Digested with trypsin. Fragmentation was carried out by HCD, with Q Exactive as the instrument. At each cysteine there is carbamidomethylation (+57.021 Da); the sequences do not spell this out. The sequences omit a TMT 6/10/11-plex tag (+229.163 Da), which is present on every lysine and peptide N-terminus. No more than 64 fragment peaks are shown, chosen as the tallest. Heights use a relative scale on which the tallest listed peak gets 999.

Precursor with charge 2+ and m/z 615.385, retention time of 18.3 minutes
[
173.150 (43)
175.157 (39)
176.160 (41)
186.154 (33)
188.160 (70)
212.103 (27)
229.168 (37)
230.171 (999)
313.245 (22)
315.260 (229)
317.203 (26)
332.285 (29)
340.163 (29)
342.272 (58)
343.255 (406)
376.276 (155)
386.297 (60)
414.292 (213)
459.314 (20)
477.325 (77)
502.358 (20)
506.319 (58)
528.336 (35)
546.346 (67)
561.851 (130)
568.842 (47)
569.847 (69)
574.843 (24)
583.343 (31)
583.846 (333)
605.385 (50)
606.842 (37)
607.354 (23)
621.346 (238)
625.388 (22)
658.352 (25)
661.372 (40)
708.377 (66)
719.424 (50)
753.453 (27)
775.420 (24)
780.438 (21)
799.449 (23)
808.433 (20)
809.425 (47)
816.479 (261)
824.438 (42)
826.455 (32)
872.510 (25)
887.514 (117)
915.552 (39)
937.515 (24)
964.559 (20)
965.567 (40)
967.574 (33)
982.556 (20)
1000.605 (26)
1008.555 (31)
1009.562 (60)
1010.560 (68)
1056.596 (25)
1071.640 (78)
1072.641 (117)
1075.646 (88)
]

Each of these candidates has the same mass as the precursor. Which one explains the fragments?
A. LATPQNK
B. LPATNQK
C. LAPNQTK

LAPNQTK, listed as C. Matched b and y ions by option: 5 for A, 4 for B and 10 for C.

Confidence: firm, 99%
Identified fragments: {"230.17": "cleaved tag", "343.26": "b1", "816.48": "y5", "315.26": "a1", "414.29": "b2", "376.28": "y1", "887.51": "y6", "477.33": "y2", "386.30": "a2", "719.42": "y4", "605.39": "y3", "340.16": "PNQ internal", "753.45": "b5", "799.45": "y5-NH3", "625.39": "b4", "459.31": "y2-H2O"}